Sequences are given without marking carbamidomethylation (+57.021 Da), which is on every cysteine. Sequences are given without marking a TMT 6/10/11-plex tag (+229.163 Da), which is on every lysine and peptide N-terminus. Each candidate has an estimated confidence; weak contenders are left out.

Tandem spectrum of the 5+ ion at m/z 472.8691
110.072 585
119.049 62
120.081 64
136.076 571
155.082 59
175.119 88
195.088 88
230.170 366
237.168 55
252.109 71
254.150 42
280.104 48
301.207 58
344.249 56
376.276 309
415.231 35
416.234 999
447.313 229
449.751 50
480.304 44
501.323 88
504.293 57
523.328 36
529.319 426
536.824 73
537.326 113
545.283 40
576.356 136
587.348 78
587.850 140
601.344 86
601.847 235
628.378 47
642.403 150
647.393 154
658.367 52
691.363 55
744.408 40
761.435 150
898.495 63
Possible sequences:
- ADIIYPGHGPVIHNAEAK 99%
Modifications: only the fixed ones; Precursor mass error: +1.6 ppm; Bonds covered: 10 of 17; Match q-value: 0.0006; Protein match: Endoribonuclease LACTB2 (LACTB2, Q53H82); Location: 192-209; Organism: Homo sapiens; Observed mass: 2359.309 Da; Order not fixed by the main ion series: Y5-I12
Ion assignments:
416.234 b2
110.072 H immonium
136.076 Y immonium
529.319 b3
230.170 cleaved tag
376.276 y1
447.313 y2
647.393 y4
642.403 b4
761.435 y5
576.356 y3
501.323 a3
195.088 internal GH
252.109 internal HN
898.495 y6
155.082 internal PG
301.207 b1
449.751 y6(2+)
254.150 internal GPV
744.408 y5-NH3
545.283 internal PGHGPV

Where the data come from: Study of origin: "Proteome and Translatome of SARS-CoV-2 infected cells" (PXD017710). Taxonomy: Homo sapiens. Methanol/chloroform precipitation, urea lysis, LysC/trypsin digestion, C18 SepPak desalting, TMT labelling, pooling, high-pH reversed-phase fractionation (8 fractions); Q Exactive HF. Conditions of this sample: run type: fraction series; material: cells; fraction: 4. The enzyme used for digestion was trypsin. Peptides were fragmented with HCD and the spectra were recorded on Q Exactive HF.